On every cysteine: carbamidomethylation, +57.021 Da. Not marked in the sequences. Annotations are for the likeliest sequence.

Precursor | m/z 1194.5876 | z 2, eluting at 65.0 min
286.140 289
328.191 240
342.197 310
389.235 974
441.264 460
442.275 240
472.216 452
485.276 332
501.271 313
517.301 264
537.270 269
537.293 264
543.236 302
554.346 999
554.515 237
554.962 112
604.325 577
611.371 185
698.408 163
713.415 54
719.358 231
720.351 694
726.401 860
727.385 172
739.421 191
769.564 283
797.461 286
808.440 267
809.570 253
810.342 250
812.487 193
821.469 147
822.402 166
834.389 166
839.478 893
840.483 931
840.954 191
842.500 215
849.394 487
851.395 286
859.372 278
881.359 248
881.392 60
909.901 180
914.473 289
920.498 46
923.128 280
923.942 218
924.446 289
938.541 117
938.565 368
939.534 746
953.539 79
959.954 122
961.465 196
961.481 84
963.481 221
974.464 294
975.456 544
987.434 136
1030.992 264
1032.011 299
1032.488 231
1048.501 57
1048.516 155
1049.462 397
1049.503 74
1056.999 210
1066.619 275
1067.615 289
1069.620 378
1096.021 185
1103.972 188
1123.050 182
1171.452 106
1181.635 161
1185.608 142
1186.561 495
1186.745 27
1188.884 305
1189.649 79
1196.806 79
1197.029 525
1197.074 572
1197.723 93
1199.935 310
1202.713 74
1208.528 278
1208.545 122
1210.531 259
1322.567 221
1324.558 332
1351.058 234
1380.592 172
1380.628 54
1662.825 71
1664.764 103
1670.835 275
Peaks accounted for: 554.346 -> b5, 389.235 -> y3, 840.483 -> b8 isotope, 839.478 -> b8, 726.401 -> b7, 604.325 -> y5, 441.264 -> b4, 938.565 -> b9, 974.464 -> y17 2+, 286.140 -> int. LGD, 1067.615 -> b10 isotope, 1066.619 -> b10, 517.301 -> y4, 1030.992 -> y18 2+, 328.191 -> b3, 719.358 -> y6, 1322.567 -> y11, 611.371 -> b6, 698.408 -> a7, 1048.516 -> y9, 821.469 -> b8-H2O, 1185.608 -> prec-H2O 2+, 1208.545 -> y10, 961.481 -> y8, 1662.825 -> y14
Shortlist: {"VVELLGDIVQNCSLEDSQIEK": "99%"}
Modified residues: only the fixed ones
Precursor error: -11.9 ppm
Share of listed intensity explained: 35%
Cleavages seen: 15 of 20
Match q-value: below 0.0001

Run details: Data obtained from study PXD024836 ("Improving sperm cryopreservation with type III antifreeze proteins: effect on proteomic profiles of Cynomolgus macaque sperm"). Experimental condition: organism: Macaca fascicularis; material: sperm. The proteins underwent trypsin digestion. The instrument was timsTOF Pro.